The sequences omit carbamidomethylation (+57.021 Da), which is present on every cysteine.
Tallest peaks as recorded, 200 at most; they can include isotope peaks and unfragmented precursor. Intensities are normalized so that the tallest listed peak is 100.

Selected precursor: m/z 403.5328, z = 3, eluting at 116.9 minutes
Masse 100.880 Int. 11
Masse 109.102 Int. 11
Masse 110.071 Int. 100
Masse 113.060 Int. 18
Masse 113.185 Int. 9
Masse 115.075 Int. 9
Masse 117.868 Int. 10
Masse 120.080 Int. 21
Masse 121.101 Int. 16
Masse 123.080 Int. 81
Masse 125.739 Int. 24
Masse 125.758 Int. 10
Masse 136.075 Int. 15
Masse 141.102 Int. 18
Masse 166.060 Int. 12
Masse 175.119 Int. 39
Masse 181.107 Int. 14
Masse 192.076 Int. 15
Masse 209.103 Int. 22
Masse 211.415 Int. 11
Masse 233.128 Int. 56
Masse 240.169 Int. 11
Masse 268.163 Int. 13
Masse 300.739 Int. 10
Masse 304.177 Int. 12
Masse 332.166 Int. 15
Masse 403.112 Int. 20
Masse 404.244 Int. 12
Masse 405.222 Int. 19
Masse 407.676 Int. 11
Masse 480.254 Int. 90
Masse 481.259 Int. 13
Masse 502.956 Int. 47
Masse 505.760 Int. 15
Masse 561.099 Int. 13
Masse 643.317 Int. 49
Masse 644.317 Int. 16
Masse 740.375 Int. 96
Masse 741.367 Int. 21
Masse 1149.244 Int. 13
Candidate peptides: {"M(+15.99)LAHPYGFTR": "secure, 99%"}
Elemental formula: C55H81N15O14S
Theoretical neutral mass: 1207.5808 Da
Precursor mass error: -3.5 ppm
Matched intensity: 57%
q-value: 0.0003
Measured neutral mass: 1207.577 Da
Peak assignments: {"110.071": "imm. H", "120.080": "imm. F", "136.075": "imm. Y", "175.119": "y1", "181.107": "int. AH-CO", "209.103": "int. AH", "233.128": "a2", "268.163": "b3-CH4SO", "332.166": "b3", "405.222": "y3-H2O", "480.254": "y4", "481.259": "y4 iso1", "643.317": "y5", "644.317": "y5 iso1", "740.375": "y6"}

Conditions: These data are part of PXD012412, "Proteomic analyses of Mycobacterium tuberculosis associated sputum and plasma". Species in the dataset: Mycobacterium tuberculosis and Homo sapiens. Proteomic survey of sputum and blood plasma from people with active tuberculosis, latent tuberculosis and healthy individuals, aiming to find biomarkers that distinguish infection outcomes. Recorded for this sample: extract: FASP tryptic digest. The peptides come from proteins digested with trypsin. Run on Q Exactive, fragmented with HCD.